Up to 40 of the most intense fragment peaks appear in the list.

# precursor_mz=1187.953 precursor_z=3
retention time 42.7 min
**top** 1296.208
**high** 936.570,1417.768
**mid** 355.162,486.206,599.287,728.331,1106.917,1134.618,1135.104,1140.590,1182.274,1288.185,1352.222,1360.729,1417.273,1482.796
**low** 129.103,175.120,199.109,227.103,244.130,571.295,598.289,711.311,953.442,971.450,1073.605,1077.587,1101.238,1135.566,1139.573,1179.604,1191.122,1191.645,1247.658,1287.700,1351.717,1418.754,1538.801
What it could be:
#1 AATPEQMLEPLLNGNEIMQHTGLHPGPQVGLIR, good
Chemical formula: C155H253N45O47S2; Theoretical neutral mass: 3560.8232 Da; Explained intensity: 78%; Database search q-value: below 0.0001; Source protein: HD domain protein (DVU_2903, Q727F2); Protein positions: 379-411; Measured neutral mass: 3560.837 Da; Stretches of unproven order: A1-T3, P4-Q6, P10-L11, L12-N13, G14-H24, P25-I32
Labelled peaks: y24++ (1296.208); y9 (936.570); y26++ M+1 (1417.768); y25++ (1360.729); PEQ internal (355.162); PEQMLE internal (728.331); y26++ (1417.273); y25-NH3++ (1352.222); y30+++ (1106.917); PEQML internal (599.287); y27++ (1482.796); PEQM internal (486.206); prec-NH3+++ (1182.274); y24-NH3++ (1287.700); PE internal (227.103); b9 (971.450); b7-H2O (711.311); b3 (244.130); TP internal (199.109); y1 (175.120); y25-H2O++ (1351.717); y20++ (1077.587); b9-H2O (953.442); y22++ (1191.122); b6 (598.289)

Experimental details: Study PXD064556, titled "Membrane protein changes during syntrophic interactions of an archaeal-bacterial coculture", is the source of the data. The study covers Nitratidesulfovibrio vulgaris str. Hildenborough and Methanococcus maripaludis S2. Experimental condition: material: whole cells; medium: CCMA medium, anaerobic, 37 °C; time: stationary phase. Proteolysis was carried out with trypsin. Which instrument and fragmentation? Orbitrap Exploris 480 and HCD.